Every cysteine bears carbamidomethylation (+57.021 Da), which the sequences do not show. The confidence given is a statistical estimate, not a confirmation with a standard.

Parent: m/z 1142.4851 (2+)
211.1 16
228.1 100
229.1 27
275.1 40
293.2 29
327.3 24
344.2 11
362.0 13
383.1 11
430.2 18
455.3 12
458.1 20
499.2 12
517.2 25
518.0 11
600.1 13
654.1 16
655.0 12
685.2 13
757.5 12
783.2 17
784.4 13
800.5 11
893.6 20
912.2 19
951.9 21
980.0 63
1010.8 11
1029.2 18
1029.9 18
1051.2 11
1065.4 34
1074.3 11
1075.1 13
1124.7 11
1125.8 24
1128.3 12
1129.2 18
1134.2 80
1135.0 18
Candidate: VQVGDADAASNQSEEEHSHHH
Confidence: secure, 99%
Mods: none
Formula: C91H134N32O38
Theoretical neutral mass: 2282.9537 Da
Intensity explained: 50%
Cleavages seen: 12 of 20
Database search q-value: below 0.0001
From protein: Uncharacterized protein YtkA (ytkA, P40768)
Order not fixed by the main ion series: V1-Q2, G4-D5, A6-D7, A8-Q12, S13-E14
Ions assigned: 211.1 -> b2-NH3, 228.1 -> b2, 275.1 -> y2-H2O, 293.2 -> y2, 327.3 -> b3, 430.2 -> y3, 499.2 -> b5, 517.2 -> y4, 518.0 -> y4 iso1, 654.1 -> y5, 685.2 -> b7, 783.2 -> y6, 800.5 -> y14++, 893.6 -> y16++, 912.2 -> y7, 1029.2 -> y19++, 1065.4 -> b20++, 1128.3 -> y9

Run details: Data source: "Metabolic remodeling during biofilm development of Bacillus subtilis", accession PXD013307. This one is from Bacillus subtilis subsp. subtilis NCIB 3610 = ATCC 6051 = DSM 10. Sample conditions: strain: NCIB 3610; material: pellicle biofilm cells; time: 28 h. Cleaved with trypsin. Fragmentation: HCD. The fragment scans are low resolution (about ±0.5 m/z).